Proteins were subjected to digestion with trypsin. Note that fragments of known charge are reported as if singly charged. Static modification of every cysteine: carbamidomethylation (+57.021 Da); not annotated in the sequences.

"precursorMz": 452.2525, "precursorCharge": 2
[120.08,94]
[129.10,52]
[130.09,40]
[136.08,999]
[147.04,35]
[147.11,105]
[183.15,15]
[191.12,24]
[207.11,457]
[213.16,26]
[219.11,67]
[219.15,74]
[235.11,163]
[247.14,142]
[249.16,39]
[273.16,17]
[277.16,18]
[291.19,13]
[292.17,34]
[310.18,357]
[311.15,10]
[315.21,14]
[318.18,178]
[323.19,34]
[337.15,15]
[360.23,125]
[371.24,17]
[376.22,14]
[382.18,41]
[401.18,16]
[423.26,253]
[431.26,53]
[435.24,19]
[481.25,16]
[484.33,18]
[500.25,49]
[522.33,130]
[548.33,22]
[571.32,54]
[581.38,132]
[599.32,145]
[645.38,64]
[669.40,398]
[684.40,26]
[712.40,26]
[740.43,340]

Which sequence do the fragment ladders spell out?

Precursor m/z = 452.2525, charge = 2+, neutral mass = 902.490 Da.

Beginning at water plus a proton (19.018), read the y ions from the C-terminus:
y1 147.11: +128.09 = K
y2 310.18: +163.07 = Y
y3 423.26: +113.08 = L/I
y4 522.33: +99.07 = V
y5 669.40: +147.07 = F
y6 740.43: +71.03 = A
Delta mass, final y ion to intact peptide (MH+): 163.07 = Y

b ladder as read from the N-terminus, with a proton (1.007) as the base:
b2 235.11: +234.10 = tentatively A + Y, or F + S, or H + P, order unknown
b3 382.18: +147.07 = F
b4 481.25: +99.07 = V
Whole peptide (MH+, less water) minus the last b ion: 404.24 = a stretch that the mass alone does not identify

The matched peptide reads YAFVLYK and has a calculated mass of 902.490 Da. The masses do not tell L from I, so that choice is not read from the ladders.

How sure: almost certain
What each peak is:
Imm-F 120.08
y1-H2O 129.10
y1-NH3 130.09
Imm-Y 136.08
y1 147.11
internal AF-CO 191.12
a2 207.11
internal VL 213.16
internal AF 219.11
internal FV-CO 219.15
b2 235.11
internal FV 247.14
internal LY-CO 249.16
internal LY 277.16
y2-H2O 292.17
y2 310.18
internal AFV 318.18
internal FVL 360.23
internal VLY 376.22
b3 382.18
y3 423.26
internal AFVL 431.26
b4 481.25
y4 522.33
y5 669.40
y6 740.43